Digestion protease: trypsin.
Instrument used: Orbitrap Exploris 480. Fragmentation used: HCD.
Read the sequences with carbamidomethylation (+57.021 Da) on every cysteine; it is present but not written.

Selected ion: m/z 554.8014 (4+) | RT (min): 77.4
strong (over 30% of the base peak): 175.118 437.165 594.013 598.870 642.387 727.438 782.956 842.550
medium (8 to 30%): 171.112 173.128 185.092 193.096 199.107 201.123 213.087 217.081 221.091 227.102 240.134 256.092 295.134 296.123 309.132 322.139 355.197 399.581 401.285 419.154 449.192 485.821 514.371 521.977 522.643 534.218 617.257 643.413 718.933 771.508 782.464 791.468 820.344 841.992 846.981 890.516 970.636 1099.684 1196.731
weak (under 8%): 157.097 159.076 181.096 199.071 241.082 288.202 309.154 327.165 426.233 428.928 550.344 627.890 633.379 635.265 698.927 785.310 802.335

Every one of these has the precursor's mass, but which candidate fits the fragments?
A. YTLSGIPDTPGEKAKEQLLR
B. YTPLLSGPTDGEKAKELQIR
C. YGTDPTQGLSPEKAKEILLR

YGTDPTQGLSPEKAKEILLR, choice C. For the b and y ions, the match counts are 3 for A, 2 for B and 27 for C.

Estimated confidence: 99%
Peak annotations: 598.870 [y10²⁺], 727.438 [y13²⁺], 642.387 [y11²⁺], 782.956 [y14-NH3²⁺], 437.165 [b4], 842.550 [y7], 175.118 [y1], 594.013 [y16³⁺], 643.413 [y5], 791.468 [y14²⁺], 221.091 [b2], 171.112 [GL internal], 1196.731 [y10], 771.508 [y6], 199.107 [PT internal], 485.821 [y8²⁺], 970.636 [y8], 890.516 [y16²⁺], 514.371 [y4], 841.992 [y15²⁺], 399.581 [y10³⁺], 201.123 [LS internal], 401.285 [y3], 419.154 [b4-H2O], 1099.684 [y9], 617.257 [b6-H2O], 782.464 [y14-H2O²⁺], 173.128 [LS-CO internal], 193.096 [a2], 185.092 [SP internal], 534.218 [b5], 355.197 [PEK internal], 217.081 [TD internal], 227.102 [PE internal], 213.087 [DP internal], 820.344 [b8], 322.139 [b3], 550.344 [y9²⁺], 181.096 [PT-H2O internal], 157.097 [SP-CO internal], 288.202 [y2], 635.265 [b6], 802.335 [b8-H2O], 309.154 [PTQ-H2O internal], 633.379 [y11-H2O²⁺], 199.071 [TD-H2O internal], 426.233 [PEKA internal], 327.165 [PTQ internal], 698.927 [y12²⁺], 159.076 [GT internal]